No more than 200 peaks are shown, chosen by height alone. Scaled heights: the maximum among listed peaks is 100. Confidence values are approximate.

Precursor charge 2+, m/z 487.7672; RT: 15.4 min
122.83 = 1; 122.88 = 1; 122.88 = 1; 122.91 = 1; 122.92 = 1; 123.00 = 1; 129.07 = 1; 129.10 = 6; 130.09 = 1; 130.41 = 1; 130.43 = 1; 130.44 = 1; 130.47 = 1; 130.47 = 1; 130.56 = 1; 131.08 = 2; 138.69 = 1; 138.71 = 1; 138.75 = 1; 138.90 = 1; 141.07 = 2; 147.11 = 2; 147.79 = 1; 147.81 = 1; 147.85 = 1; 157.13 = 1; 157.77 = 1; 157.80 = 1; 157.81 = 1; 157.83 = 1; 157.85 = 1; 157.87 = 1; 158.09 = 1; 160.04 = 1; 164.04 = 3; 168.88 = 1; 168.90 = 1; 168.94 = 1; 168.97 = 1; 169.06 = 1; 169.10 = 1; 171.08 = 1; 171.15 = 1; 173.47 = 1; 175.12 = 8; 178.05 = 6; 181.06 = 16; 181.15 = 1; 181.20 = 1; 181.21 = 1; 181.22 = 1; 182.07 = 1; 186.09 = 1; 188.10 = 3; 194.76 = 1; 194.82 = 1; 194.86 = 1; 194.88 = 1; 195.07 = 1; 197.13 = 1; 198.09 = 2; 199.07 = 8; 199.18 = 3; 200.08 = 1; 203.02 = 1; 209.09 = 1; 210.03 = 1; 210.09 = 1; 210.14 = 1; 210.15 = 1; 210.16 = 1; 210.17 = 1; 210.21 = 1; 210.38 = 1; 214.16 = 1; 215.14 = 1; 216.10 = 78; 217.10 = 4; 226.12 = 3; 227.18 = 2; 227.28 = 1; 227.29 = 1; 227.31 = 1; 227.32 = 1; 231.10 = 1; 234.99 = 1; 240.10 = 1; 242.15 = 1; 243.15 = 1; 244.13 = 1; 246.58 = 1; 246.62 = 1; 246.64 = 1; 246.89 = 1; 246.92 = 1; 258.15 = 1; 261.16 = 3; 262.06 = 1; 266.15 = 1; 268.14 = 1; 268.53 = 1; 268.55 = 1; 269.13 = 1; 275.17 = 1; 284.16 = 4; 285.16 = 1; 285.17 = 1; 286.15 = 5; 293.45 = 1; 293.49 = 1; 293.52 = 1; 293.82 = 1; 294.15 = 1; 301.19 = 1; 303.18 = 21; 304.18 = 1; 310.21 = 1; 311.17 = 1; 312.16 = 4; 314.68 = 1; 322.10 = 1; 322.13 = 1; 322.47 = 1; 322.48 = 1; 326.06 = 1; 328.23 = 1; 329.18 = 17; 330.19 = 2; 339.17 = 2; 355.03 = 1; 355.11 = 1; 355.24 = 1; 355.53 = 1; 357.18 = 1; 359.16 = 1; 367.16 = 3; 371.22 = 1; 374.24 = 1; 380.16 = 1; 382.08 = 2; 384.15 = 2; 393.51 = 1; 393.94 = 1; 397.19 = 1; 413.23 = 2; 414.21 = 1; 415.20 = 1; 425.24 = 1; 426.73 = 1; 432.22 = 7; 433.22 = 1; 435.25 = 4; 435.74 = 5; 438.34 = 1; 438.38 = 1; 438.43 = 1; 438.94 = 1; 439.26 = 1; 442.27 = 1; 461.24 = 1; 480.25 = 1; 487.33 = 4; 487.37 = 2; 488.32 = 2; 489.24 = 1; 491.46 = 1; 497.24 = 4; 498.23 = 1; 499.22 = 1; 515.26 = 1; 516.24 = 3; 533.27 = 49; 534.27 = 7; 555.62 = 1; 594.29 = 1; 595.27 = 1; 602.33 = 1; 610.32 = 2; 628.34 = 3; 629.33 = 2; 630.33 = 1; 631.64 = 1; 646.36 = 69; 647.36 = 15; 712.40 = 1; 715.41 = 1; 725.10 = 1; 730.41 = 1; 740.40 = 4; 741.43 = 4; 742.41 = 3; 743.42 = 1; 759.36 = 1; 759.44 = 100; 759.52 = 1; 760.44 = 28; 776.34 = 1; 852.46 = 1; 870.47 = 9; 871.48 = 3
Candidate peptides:
#1 SQLLTEQR, secure
Mods: none
Theoretical neutral mass: 973.5193 Da
Explained intensity: 75%
Measured neutral mass: 973.520 Da
Peak labels:
- 175.12: y(1) +R
- 303.18: y(2) +Q
- 432.22: y(3) +E
- 533.27: y(4) +T
- 646.36: y(5) +L
- 759.44: y(6) +L
- 216.10: b(2) +SQ
- 329.18: b(3) +L
- 442.27: b(4) +L
- 158.09: y(1)-NH3
- 285.17: y(2)-H2O
- 286.15: y(2)-NH3
- 414.21: y(3)-H2O
- 415.20: y(3)-NH3
- 515.26: y(4)-H2O
- 516.24: y(4)-NH3
- 628.34: y(5)-H2O
- 629.33: y(5)-NH3
- 314.68: y(5)-H2O++
- 741.43: y(6)-H2O
- 742.41: y(6)-NH3
- 371.22: y(6)-H2O++
- 870.47: y(7)-NH3
- 435.25: y(7)-H2O++
- 435.74: y(7)-NH3++
- 198.09: b(2)-H2O
- 199.07: b(2)-NH3
- 311.17: b(3)-H2O
- 312.16: b(3)-NH3
- 425.24: b(4)-NH3
- 188.10: a(2)
- 301.19: a(3)
- 197.13: internal LT-H2O
- 199.18: internal LL-CO
- 214.16: internal QL-CO
- 215.14: internal LT
- 227.18: internal LL
- 231.10: internal TE
- 242.15: internal QL
- 310.21: internal LLT-H2O
- 328.23: internal LLT
- 355.24: internal QLL
- 359.16: internal TEQ
- 200.08: b(2)-NH3 isotope
- 217.10: b(2) isotope
- 304.18: y(2) isotope
- 330.19: b(3) isotope
- 433.22: y(3) isotope
- 534.27: y(4) isotope
- 630.33: y(5)-NH3 isotope
- 647.36: y(5) isotope
- 743.42: y(6)-NH3 isotope
- 760.44: y(6) isotope
- 871.48: y(7)-NH3 isotope

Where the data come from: Sample from Candidatus Kuenenia stuttgartensis. Recorded for this sample: run type: fraction series; strain: CSTR1; material: cell extract; extract: size exclusion fraction F18 (0.5 mL); fraction: F18. Peptides were produced with trypsin as the protease. Instrument used: Orbitrap Fusion. Fragmentation used: HCD.